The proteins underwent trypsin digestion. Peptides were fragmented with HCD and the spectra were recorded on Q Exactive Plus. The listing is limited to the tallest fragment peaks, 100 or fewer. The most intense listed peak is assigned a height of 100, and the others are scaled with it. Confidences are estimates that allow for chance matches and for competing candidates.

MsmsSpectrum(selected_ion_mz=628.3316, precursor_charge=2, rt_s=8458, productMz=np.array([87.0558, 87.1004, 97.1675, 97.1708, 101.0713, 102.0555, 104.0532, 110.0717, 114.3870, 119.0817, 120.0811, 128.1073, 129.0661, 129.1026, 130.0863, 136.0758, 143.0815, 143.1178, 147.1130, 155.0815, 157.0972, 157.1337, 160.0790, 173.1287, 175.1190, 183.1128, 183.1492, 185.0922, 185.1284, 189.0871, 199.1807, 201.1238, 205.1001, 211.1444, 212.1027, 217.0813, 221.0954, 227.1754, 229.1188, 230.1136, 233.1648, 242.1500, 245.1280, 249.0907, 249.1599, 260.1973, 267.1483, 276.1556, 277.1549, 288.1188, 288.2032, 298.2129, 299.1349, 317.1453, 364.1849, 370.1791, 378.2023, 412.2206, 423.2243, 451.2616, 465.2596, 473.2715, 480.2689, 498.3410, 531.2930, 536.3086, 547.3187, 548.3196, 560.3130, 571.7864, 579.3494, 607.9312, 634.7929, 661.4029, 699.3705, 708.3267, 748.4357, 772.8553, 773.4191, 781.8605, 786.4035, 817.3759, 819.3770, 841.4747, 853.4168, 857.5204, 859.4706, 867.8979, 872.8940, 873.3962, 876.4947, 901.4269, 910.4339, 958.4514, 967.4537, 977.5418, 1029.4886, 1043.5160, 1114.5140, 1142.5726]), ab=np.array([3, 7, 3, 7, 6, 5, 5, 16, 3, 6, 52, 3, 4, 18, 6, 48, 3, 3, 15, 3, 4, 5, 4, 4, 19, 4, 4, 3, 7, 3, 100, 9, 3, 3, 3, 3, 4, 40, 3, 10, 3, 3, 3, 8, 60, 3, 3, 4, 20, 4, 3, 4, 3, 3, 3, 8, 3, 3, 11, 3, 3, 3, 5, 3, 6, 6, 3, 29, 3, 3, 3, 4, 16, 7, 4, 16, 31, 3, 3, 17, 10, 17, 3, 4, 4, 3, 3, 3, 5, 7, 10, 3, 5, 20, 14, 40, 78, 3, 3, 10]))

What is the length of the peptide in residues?
It has 11 residues.

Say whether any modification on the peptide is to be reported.
None to report.

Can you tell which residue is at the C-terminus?
It is lysine (K).

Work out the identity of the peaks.
a2 = 199.1807, y9 = 1029.4886, int. YL-28 = 249.1599, immonium F = 120.0811, immonium Y = 136.0758, b2 = 227.1754, int. YL = 277.1549, y8 = 958.4514, y1-18 = 129.1026, y1 = 147.1130, y3 = 423.2243, y10 = 1142.5726, y6 = 786.4035, int. LA = 185.1284, y4 = 536.3086, y1-17 = 130.0863, int. AG-28 = 101.0713, int. LA-28 = 157.1337, immonium E = 102.0555, y2 = 276.1556, int. AG = 129.0661, b3 = 298.2129, y5 = 699.3705, int. LAG = 242.1500, y7 = 901.4269, int. SYL = 364.1849, y10^2 = 571.7864

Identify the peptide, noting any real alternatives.
LLAGDSYLFEK, probability 99%

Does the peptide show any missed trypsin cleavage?
No, none.